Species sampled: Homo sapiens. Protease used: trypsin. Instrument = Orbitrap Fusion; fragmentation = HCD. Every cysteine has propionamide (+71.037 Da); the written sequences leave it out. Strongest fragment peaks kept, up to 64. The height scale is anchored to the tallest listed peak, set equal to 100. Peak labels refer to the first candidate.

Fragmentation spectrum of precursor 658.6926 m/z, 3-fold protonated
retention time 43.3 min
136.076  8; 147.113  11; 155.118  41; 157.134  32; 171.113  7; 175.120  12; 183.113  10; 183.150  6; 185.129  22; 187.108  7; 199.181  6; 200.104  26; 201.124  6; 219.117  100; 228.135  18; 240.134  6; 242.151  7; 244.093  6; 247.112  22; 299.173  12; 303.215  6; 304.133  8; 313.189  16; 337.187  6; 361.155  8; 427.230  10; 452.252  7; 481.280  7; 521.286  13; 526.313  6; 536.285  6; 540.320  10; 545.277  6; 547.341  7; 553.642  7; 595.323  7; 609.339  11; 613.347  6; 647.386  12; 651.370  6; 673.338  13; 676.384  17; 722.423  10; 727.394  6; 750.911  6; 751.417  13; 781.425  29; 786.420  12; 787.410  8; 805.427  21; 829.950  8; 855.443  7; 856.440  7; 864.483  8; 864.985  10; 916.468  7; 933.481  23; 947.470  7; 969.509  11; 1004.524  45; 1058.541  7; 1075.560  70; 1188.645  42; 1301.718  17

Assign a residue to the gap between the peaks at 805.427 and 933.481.
The difference is 128.054, which corresponds to glutamine (Q), residue mass 128.059.

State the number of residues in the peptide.
Residues: 18.

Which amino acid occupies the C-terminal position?
Lysine (K).

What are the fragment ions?
y1 +K = 147.113 | y2 +R = 303.215 | y4 +ML = 547.341 | y5 +E = 676.384 | y6 +E = 805.427 | y7 +Q = 933.481 | y8 +A = 1004.524 | y9 +A = 1075.560 | y10 +I = 1188.645 | y11 +I = 1301.718 | y11++ = 651.370 | y13++ +AQ = 750.911 | y16++ +GGI = 864.483 | b2 +M[Oxidation]V = 247.112 | b3 +G = 304.133 | b4 +G = 361.155 | b6 +IA = 545.277 | b7 +Q = 673.338 | b8 +I = 786.420 | y6-H2O = 787.410 | y7-NH3 = 916.468 | y9-NH3 = 1058.541 | b2-CH4SO = 183.113 | b3-CH4SO = 240.134 | b6-CH4SO = 481.280 | b7-CH4SO = 609.339 | b8-CH4SO = 722.423 | a2 = 219.117 | int. IA-CO = 157.134 | int. GI = 171.113 | int. IA = 185.129 | int. AQ = 200.104 | int. GGI = 228.135 | int. QI = 242.151 | int. GGIA = 299.173 | int. IAQ = 313.189 | y16++ 13C = 864.985

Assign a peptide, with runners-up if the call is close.
M[Oxidation]VGGIAQIIAAQEEMLRK, high, 99%

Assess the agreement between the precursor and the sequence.
The error is +6.2 ppm relative to the theoretical m/z of 658.6885.